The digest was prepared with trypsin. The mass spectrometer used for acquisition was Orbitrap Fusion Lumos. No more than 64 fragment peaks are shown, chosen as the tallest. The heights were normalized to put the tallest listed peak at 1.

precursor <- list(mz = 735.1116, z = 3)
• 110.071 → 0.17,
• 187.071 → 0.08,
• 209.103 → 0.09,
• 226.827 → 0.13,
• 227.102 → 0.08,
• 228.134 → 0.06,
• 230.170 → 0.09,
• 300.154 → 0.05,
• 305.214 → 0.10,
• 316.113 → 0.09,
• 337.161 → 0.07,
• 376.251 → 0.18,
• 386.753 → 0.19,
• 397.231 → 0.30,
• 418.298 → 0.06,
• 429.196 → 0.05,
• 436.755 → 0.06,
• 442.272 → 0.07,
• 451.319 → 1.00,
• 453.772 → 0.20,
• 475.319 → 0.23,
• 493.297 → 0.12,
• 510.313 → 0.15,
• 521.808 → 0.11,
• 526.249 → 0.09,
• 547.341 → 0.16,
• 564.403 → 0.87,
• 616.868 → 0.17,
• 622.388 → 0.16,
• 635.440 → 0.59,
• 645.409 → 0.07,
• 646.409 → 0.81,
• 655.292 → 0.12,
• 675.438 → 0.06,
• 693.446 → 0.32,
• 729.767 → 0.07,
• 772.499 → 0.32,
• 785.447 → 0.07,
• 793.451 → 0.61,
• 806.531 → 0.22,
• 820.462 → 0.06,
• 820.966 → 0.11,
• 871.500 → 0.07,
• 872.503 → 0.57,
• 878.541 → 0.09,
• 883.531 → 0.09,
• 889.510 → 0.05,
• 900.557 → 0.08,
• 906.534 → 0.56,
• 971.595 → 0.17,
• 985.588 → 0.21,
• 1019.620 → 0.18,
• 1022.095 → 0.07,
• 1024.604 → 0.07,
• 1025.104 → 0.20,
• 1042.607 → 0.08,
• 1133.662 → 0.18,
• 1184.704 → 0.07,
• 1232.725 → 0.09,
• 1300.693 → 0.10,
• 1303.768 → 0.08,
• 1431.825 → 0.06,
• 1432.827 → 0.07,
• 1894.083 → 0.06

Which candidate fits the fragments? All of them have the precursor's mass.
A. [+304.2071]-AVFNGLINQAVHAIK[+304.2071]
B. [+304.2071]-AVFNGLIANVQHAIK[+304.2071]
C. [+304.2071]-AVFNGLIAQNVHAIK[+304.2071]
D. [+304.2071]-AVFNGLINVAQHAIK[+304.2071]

D, that is, [+304.2071]-AVFNGLINVAQHAIK[+304.2071].

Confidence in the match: firm
Ion assignments: 451.319 [y1], 564.403 [y2], 635.440 [y3], 772.499 [y4], 386.753 [y4(2+)], 900.557 [y5], 971.595 [y6], 1184.704 [y8], 376.251 [b1], 475.319 [b2], 622.388 [b3], 793.451 [b5], 906.534 [b6], 1019.620 [b7], 1133.662 [b8], 1232.725 [b9], 1303.768 [b10], 1431.825 [b11], 820.462 [b13(2+)], 883.531 [y5-17], 442.272 [y5-17(2+)], 889.510 [b6-17], 878.541 [a6], 209.103 [int. HA], 228.134 [int. IN], 337.161 [int. AQH], 110.071 [imm H], 305.214 [intact tag], 820.966 [b13(2+) 13C], 1432.827 [b11 13C]
Likely also present: [+304.2071]-IEVPEIGEEVIEIK[+304.2071] (3+, m/z 735.77): 547.341 [b2], 646.409 [b3], 693.446 [y3], 806.531 [y4], 872.503 [b5], 985.588 [b6], 1042.607 [b7], 1300.693 [b9]